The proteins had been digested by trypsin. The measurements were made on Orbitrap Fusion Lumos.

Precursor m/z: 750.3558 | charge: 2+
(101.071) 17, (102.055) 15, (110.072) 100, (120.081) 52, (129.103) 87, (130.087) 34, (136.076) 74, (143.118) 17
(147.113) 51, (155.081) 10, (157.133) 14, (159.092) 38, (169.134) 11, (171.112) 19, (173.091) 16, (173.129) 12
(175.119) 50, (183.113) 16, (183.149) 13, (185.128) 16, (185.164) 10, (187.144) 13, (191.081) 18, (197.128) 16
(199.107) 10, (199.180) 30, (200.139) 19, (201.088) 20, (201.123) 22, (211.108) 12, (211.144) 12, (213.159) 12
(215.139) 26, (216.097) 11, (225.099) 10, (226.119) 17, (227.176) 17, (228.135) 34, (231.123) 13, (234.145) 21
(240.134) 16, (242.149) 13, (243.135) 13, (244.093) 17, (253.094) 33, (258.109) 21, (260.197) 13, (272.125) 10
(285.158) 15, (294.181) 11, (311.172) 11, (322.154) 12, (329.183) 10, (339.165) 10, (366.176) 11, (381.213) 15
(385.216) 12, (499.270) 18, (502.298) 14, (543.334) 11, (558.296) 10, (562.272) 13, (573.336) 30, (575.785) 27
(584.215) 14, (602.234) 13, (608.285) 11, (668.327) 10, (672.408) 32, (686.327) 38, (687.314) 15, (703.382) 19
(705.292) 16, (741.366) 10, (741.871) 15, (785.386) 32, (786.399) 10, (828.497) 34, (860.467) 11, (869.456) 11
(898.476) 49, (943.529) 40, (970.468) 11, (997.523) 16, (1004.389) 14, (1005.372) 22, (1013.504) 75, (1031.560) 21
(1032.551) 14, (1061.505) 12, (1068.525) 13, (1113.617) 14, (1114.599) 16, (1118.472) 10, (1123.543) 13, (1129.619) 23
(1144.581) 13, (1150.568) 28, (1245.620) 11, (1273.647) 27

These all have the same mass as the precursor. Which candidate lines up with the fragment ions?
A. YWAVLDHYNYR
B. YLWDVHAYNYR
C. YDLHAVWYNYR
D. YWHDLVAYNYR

Option: D; peptide: YWHDLVAYNYR. Series b and y, matched ions: 3 for A, 2 for B, 1 for C and 8 for D.

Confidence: near certain, 99%
Marked peaks:
175.119 y1
686.327 y5
785.386 y6
898.476 y7
1013.504 y8
1150.568 y9
575.785 y9 2+
602.234 b4
322.154 a2
366.176 internal-HDL
110.072 immonium H
136.076 immonium Y
159.092 immonium W